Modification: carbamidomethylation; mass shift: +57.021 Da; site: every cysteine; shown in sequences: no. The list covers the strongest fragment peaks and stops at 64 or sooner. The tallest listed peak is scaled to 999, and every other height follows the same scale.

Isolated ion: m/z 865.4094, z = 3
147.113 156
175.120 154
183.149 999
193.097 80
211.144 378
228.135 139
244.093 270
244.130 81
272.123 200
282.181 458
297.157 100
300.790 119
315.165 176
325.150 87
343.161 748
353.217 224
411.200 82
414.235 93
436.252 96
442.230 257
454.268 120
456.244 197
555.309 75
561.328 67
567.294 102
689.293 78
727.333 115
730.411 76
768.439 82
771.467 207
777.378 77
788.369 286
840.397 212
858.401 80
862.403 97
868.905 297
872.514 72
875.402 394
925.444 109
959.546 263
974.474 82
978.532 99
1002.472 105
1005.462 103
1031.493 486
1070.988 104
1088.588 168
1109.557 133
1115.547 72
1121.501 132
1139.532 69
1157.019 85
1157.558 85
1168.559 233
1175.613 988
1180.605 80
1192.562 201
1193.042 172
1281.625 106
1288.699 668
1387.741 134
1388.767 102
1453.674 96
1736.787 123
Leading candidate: PIAATMCIGPEGDLHGVSPGECAVR 99%
Mods: only the fixed ones; Chemical formula: C108H176N32O36S3; Precursor mass error: -0.9 ppm; Matched intensity: 46%; Bonds covered: 16 of 24; Measured neutral mass: 2593.206 Da
Annotation: 175.120 [y1] | 183.149 [a2] | 211.144 [b2] | 244.130 [internal AAT] | 282.181 [b3] | 353.217 [b4] | 436.252 [b5-H2O] | 454.268 [b5] | 567.294 [b6-H2O] | 727.333 [y14^2] | 788.369 [y7] | 840.397 [y16^2] | 868.905 [y17^2] | 875.402 [y8] | 925.444 [y18^2] | 974.474 [y9] | 1005.462 [y19^2] | 1031.493 [y10] | 1070.988 [y20^2] | 1121.501 [y21^2] | 1157.019 [y22^2] | 1168.559 [y11] | 1192.562 [y23^2] | 1281.625 [y12] | 1453.674 [y14] | 1736.787 [y17]

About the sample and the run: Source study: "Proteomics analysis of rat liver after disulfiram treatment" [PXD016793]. Derived from Rattus norvegicus. Experimental condition: strain: Sprague-Dawley; material: liver; treatment: none (standard diet alone); dose: 0 mg/kg body weight; medium: standard diet; time: 12 weeks. enzyme=trypsin. Peptides were fragmented with HCD and the spectra were recorded on Q Exactive.